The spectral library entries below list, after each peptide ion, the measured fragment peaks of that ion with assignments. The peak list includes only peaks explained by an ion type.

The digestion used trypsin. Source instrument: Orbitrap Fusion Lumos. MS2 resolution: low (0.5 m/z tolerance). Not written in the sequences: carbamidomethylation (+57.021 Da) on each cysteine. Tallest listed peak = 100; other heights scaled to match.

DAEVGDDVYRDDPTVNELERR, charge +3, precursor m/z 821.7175
166.2	5 "y2++"
175.1	3 "y1+"
187.1	4 "b2+"
316.2	9 "b3+"
331.3	4 "y2+"
557.5	100 "y9++"
588.3	10 "y14+++"
615.0	9 "y10++"
626.7	12 "y15+++"
717.0	16 "y18+++"
759.9	9 "y19+++"
773.3	2 "a8+"
783.7	24 "y20+++"
939.3	9 "y15++"
996.4	4 "y16++"
1016.6	24 "y8+"
1074.7	8 "y18++"
1113.6	7 "y9+"
1228.7	3 "y10+"
1235.5	16 "b11+"
1350.6	68 "b12+"
Reliability: 99%

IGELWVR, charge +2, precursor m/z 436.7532
171.1	4 "b2+"
175.2	3 "y1+"
274.2	3 "y2+"
300.2	6 "b3+"
460.3	12 "y3+"
573.4	19 "y4+"
684.4	2 "y5-H2O+"
702.4	20 "y5+"
741.4	4 "y6-H2O+"
759.4	100 "y6+"
Reliability: 99%

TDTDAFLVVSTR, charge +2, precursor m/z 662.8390
175.4	4 "y1+"
189.3	5 "a2+"
217.3	23 "b2+"
318.3	6 "b3+"
363.3	19 "y3+"
415.3	9 "b4-H2O+"
433.3	10 "b4+"
462.4	36 "y4+"
486.3	12 "b5-H2O+"
504.3	12 "b5+"
544.4	5 "y5-NH3+"
561.5	59 "y5+"
623.4	6 "a6+"
633.3	12 "b6-H2O+"
651.4	10 "b6+"
656.5	5 "y6-H2O+"
674.5	82 "y6+"
746.4	8 "b7-H2O+"
764.4	8 "b7+"
821.6	100 "y7+"
845.4	6 "b8-H2O+"
863.5	4 "b8+"
892.6	59 "y8+"
1007.6	54 "y9+"
1090.7	5 "y10-H2O+"
1108.6	59 "y10+"
1223.7	9 "y11+"
Reliability: 99%

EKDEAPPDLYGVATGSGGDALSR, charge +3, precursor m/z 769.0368
446.4	18 "y4+"
484.4	6 "b4-H2O+"
487.5	9 "y11-H2O++"
555.3	15 "b5-H2O+"
561.4	6 "y5+"
573.3	16 "b5+"
599.5	6 "b11-H2O++"
608.6	17 "b11++"
618.4	15 "y6+"
658.1	12 "b12++"
670.4	6 "b6+"
675.4	36 "y7+"
762.5	40 "y8+"
801.4	9 "y9-H2O+"
819.4	100 "y9+"
858.2	29 "y18-H2O++"
867.2	41 "y18++"
882.4	18 "b8+"
893.5	6 "y19-H2O++"
902.5	13 "y19++ or y10-H2O+"
920.5	97 "y10+"
973.5	21 "y11-H2O+"
977.6	15 "b9-H2O+"
991.5	94 "y11+"
995.5	28 "b9+"
1024.8	7 "y21++"
1090.6	11 "y12+"
1129.6	13 "y13-H2O+"
1140.6	7 "b10-H2O+"
1147.6	30 "y13+"
1158.5	12 "b10+"
1197.6	14 "b11-H2O+"
1215.6	45 "b11+"
1296.7	7 "b12-H2O+"
1310.7	9 "y14+"
1314.7	14 "b12+"
1385.7	9 "b13+"
Reliability: 99%

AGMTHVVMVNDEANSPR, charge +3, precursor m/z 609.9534
272.3	10 "y2+"
359.3	18 "y3+"
414.3	8 "b8++"
473.4	45 "y4+"
498.3	12 "b5+"
527.4	11 "y5-NH3+"
544.4	86 "y5+"
558.0	38 "y10-H2O++"
578.4	11 "b11++"
597.4	35 "b6+"
604.3	11 "prec-H2O+++"
616.6	12 "y11++"
668.4	9 "a7+"
673.4	54 "y6+"
696.4	73 "b7+"
697.3	9 "b7+ iso1"
788.4	58 "y7+"
827.4	100 "b8+ or b16++"
885.4	24 "y8-NH3+"
902.4	71 "y8+"
926.5	46 "b9+"
984.5	9 "y9-NH3+"
1001.5	15 "y9+"
1040.5	11 "b10+"
1155.5	14 "b11+"
Reliability: 99%

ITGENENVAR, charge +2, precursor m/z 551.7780
175.2	2 "y1+"
187.2	11 "a2+"
215.2	8 "b2+"
229.2	2 "y2-NH3+"
246.2	3 "y2+"
345.3	2 "y3+"
459.4	6 "y4+"
495.5	11 "y9++"
542.6	24 "prec-H2O++"
588.4	7 "y5+"
685.4	2 "y6-NH3+"
702.4	22 "y6+"
814.4	3 "y7-NH3+"
831.5	8 "y7+"
871.5	5 "y8-NH3+"
872.6	2 "y8-NH3+ iso1"
888.5	100 "y8+"
971.5	5 "y9-H2O+"
989.5	51 "y9+"
Reliability: 99%